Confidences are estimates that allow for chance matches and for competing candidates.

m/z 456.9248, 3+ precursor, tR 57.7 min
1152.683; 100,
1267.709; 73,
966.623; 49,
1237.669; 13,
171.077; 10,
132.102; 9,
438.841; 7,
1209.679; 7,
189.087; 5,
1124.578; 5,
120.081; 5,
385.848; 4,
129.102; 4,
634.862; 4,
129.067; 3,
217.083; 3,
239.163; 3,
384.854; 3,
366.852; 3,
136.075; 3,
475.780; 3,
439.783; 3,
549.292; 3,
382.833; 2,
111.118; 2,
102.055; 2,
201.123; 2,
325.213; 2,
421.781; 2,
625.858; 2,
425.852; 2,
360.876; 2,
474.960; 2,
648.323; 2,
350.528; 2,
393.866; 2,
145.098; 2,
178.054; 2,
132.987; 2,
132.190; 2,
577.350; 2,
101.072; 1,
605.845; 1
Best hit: TDGEPRARLGALL - 0.90
Monoisotopic mass: 1367.7521 Da; Precursor error: +0.3 ppm; Matched intensity: 74%; Cleavages seen: 5 of 12; From protein: Cholecystokinin (Cck, P09240); Location: 50-62; Measured neutral mass: 1367.753 Da; Order not fixed by the main ion series: G3-E4, P5-A11
Explained peaks:
132.102,y1
966.623,y9
1152.683,y11
1267.709,y12
217.083,b2
1124.578,b11
1237.669,b12
189.087,a2
101.072,GA-CO internal
129.067,GA internal
102.055,E immonium

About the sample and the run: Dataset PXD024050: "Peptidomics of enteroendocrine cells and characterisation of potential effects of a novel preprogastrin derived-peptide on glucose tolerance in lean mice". Species: Mus musculus. Take into account that no protease digestion was applied to these peptides. Spectra were acquired on Q Exactive.